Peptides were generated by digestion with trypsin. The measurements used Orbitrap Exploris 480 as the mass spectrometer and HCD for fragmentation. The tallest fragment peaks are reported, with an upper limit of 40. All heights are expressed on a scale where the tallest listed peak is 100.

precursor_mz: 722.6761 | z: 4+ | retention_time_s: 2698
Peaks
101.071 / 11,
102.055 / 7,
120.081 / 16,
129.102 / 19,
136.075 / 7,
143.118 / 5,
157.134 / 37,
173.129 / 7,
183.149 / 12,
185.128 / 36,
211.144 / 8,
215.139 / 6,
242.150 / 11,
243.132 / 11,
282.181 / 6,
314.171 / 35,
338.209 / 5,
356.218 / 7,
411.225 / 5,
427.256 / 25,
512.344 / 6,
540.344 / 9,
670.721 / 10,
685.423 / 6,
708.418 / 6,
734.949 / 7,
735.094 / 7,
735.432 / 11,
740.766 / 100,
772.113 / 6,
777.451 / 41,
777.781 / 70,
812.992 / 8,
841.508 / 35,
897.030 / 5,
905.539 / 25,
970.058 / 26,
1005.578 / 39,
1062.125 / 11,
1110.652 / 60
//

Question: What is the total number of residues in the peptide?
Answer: 27 amino acid residues.

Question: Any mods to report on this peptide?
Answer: No modifications to list.

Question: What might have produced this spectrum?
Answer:
- ALELLQPLAEQGGVVGKEAKELIGRLR, probability 99%

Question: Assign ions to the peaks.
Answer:
685.423 → y12^2+
734.949 → y13^2+ +V
812.992 → y15^2+ +GV
841.508 → y16^2+ +G
905.539 → y17^2+ +Q
970.058 → y18^2+ +E
1005.578 → y19^2+ +A
670.721 → y19^3+
1062.125 → y20^2+ +L
708.418 → y20^3+
1110.652 → y21^2+ +P
740.766 → y21^3+
185.128 → b2 +AL
314.171 → b3 +E
427.256 → b4 +L
540.344 → b5 +L
897.030 → y17-NH3^2+
157.134 → a2
512.344 → a5
183.149 → int(PL-CO)
211.144 → int(PL)
215.139 → int(LE-CO)
242.150 → int(LQ)
243.132 → int(LE)
282.181 → int(PLA)
338.209 → int(LEL-H2O)
356.218 → int(LEL)
411.225 → int(PLAE)
101.071 → imm Q
102.055 → imm E

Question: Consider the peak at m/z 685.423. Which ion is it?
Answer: m/z 685.423: y12^2+, the last 12 residues (GKEAKELIGRLR), charge 2+.

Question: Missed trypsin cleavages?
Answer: Count: 3. Location: after K17, K20 and R25.